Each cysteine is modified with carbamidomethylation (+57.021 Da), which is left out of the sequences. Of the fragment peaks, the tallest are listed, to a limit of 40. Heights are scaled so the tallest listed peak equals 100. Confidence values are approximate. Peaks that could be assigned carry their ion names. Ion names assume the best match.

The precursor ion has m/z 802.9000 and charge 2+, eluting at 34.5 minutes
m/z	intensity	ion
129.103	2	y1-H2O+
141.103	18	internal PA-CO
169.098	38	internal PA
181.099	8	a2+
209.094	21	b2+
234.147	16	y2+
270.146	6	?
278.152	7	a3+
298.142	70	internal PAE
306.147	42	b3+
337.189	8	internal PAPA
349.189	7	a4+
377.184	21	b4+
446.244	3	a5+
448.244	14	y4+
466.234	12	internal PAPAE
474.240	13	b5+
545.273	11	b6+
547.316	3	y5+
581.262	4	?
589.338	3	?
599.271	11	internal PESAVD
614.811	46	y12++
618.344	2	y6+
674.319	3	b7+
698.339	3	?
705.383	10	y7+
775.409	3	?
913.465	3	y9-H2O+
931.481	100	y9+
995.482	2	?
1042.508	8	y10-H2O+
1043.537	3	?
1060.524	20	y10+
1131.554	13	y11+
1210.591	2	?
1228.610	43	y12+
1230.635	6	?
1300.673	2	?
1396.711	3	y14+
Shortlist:
1) (pyro)-QPPAPAEPESAVDVSK (0.99)
Formula: C70H109N17O26
Precursor mass error: +7.8 ppm
Matched intensity: 95%
Organism: Homo sapiens
Neutral mass: 1603.785 Da
Order taken from the database: Q1-P2, P8-E9, D13-V14, S15-K16

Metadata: The sample was obtained from Homo sapiens. The technique used to fragment the peptides was HCD.